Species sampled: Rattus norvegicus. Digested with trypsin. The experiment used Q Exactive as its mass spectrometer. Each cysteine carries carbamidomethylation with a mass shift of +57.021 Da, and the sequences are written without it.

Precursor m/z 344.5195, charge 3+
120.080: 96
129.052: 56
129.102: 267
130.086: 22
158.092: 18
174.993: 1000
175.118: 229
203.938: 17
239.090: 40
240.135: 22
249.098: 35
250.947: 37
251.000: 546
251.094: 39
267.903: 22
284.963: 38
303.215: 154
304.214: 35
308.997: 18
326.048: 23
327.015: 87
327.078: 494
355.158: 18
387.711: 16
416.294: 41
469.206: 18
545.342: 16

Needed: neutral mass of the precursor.
Multiplying (m/z − 1.00728) by 3 gives a neutral mass of 1030.537 Da.

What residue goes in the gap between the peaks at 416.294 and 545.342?
The gap is 129.048, which matches glutamate (E), residue mass 129.043.

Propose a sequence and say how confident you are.
EKDNEIKR, firm, 99%

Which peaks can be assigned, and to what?
175.118: y1 | 303.215: y2 | 416.294: y3 | 545.342: y4 | 387.711: y6 2+ | 158.092: y1-NH3 | 240.135: b2-H2O | 355.158: b3-H2O | 469.206: b4-H2O

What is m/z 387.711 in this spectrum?
That peak, m/z 387.711, is y6 2+: the last 6 residues (DNEIKR), charge 2+.

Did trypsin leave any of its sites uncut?
2, after K2 and K7.

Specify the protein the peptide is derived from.
Kinectin 1 (Ktn1, A0A8I6A4W2), residues 912 to 919.